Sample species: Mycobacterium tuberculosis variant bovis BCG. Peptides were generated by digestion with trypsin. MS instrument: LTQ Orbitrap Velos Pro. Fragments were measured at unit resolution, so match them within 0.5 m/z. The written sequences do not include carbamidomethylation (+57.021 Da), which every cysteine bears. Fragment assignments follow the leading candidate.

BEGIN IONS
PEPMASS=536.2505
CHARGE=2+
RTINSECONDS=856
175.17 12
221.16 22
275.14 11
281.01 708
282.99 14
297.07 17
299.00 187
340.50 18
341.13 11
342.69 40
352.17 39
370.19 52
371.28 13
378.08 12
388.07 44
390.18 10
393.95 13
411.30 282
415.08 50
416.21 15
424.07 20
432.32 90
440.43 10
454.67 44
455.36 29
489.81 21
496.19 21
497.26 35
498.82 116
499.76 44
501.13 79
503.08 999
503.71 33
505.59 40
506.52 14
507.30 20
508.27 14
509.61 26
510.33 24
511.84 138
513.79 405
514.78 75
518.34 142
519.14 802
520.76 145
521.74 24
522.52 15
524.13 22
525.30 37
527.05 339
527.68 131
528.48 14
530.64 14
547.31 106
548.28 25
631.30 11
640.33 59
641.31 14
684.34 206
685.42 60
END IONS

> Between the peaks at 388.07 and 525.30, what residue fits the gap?
The peaks are 137.23 apart, matching histidine (H) with residue mass 137.06.

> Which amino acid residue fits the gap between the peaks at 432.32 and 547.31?
The peaks are 114.99 apart, matching aspartate (D) with residue mass 115.03.

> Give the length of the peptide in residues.
Length: 9 residues.

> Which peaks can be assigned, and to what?
342.69 y6²⁺; 370.19 b3-H2O; 371.28 b3-H2O iso1; 388.07 b3; 411.30 y7²⁺; 432.32 y4; 497.26 a4; 525.30 b4; 527.05 parent-H2O²⁺; 547.31 y5; 548.28 y5 iso1; 640.33 b5; 641.31 b5 iso1; 684.34 y6; 685.42 y6 iso1

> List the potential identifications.
YSHHDGVTR, confident

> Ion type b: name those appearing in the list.
b3, b4 and b5.